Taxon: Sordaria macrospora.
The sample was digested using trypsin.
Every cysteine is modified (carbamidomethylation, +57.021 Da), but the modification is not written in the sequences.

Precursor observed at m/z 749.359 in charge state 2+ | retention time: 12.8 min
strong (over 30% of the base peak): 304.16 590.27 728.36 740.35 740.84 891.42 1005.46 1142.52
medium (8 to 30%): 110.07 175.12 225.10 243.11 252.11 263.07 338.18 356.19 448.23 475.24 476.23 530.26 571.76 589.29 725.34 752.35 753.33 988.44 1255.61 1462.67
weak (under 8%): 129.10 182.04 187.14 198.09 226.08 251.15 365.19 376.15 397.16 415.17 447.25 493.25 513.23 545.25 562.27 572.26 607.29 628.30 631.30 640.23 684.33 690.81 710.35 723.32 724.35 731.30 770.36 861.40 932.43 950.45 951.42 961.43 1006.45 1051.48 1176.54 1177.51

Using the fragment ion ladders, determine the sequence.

The precursor m/z of 749.359 at charge 2+ translates to a neutral mass of 1496.703 Da.

For the y series, read from the C-terminus and start from water plus a proton (19.018):
y1 175.12: +156.10 = R
y2 304.16: +129.04 = E
y4 530.26: +226.10 = a gap consistent with E + P
y5 631.30: +101.04 = T
y6 728.36: +97.06 = P
y7 891.42: +163.06 = Y
y8 1005.46: +114.04 = N
y9 1142.52: +137.06 = H
y10 1255.61: +113.09 = L/I
Going from the last y ion to the whole peptide (MH+): 242.10 = a gap consistent with N + Q

b series, read from the N-terminus, beginning at a proton (1.007):
b2 243.11: +242.10 = a gap consistent with N + Q
b3 356.19: +113.08 = L/I
b4 493.25: +137.06 = H
b5 607.29: +114.04 = N
b6 770.36: +163.07 = Y

These singly charged ions give only part of the sequence: [gap 242.10]LHNYPT[gap 226.10]ER. L stands for leucine or isoleucine, which have the same mass.

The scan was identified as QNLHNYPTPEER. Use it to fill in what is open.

242.10 = QN (calculated 242.102)
226.10 = PE (calculated 226.095)
Peptide mass: 1496.701 Da (calculated).

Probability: 0.99
Assignments: 175.12 (y1); 304.16 (y2); 530.26 (y4); 631.30 (y5); 728.36 (y6); 891.42 (y7); 1005.46 (y8); 1142.52 (y9); 571.76 (y9(2+)); 1255.61 (y10); 628.30 (y10(2+)); 243.11 (b2); 356.19 (b3); 493.25 (b4); 607.29 (b5); 770.36 (b6); 513.23 (y4-17); 710.35 (y6-18); 988.44 (y8-17); 225.10 (b2-18); 226.08 (b2-17); 338.18 (b3-18); 475.24 (b4-18); 476.23 (b4-17); 589.29 (b5-18); 590.27 (b5-17); 752.35 (b6-18); 753.33 (b6-17); 950.45 (b8-18); 951.42 (b8-17); 1176.54 (b10-18); 1177.51 (b10-17); 740.35 (precursor-18(2+)); 740.84 (precursor-17(2+)); 251.15 (internal-LH); 252.11 (internal-HN); 365.19 (internal-NLH); 415.17 (internal-HNY); 110.07 (imm(H))